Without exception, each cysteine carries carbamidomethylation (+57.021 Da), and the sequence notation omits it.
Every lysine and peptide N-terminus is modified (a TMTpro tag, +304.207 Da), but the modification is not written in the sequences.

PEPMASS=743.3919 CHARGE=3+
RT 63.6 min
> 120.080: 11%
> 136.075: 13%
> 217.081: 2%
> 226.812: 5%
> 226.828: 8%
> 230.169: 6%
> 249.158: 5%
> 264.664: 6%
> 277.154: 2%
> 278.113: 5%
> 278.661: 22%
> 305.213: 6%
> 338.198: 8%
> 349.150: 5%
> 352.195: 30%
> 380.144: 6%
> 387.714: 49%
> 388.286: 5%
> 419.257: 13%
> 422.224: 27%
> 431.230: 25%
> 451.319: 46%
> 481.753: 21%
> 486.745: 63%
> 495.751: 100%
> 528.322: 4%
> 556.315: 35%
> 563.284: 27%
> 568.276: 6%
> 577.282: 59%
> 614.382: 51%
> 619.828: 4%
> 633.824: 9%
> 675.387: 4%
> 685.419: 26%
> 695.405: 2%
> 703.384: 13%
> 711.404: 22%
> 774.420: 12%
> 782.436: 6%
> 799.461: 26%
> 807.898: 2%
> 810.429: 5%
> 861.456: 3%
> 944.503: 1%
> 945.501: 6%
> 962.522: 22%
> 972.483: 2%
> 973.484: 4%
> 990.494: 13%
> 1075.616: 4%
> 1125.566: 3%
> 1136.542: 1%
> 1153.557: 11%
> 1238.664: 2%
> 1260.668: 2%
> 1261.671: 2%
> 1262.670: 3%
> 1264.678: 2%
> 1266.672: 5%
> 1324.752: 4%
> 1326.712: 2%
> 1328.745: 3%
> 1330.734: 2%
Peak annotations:
ion	m/z
y1	451.319
y2	614.382
y3	685.419
y4	799.461
y5	962.522
y6	1075.616
y7	1238.664
b1	419.257
b2	556.315
b2^2	278.661
b3	703.384
b3^2	352.195
b4	774.420
b4^2	387.714
b5	861.456
b5^2	431.230
b6	990.494
b6^2	495.751
b7	1153.557
b7^2	577.282
b8^2	633.824
b11^2	807.898
y4-NH3	782.436
y5-NH3	945.501
b5-H2O^2	422.224
b6-H2O	972.483
b6-H2O^2	486.745
b7-H2O^2	568.276
a2	528.322
a3	675.387
a7	1125.566
internal SE	217.081
internal YI-CO	249.158
internal YI	277.154
internal YN	278.113
internal YNA	349.150
internal SEY	380.144
imm(F)	120.080
imm(Y)	136.075
intact tag	305.213
ID: NHFASEYIYNAYK 0.99
PTMs: only the fixed ones; Calculated mass: 2227.1559 Da; Precursor error: -0.9 ppm; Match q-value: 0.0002

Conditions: Digest: trypsin. Mass spectrometer: Orbitrap Fusion Lumos.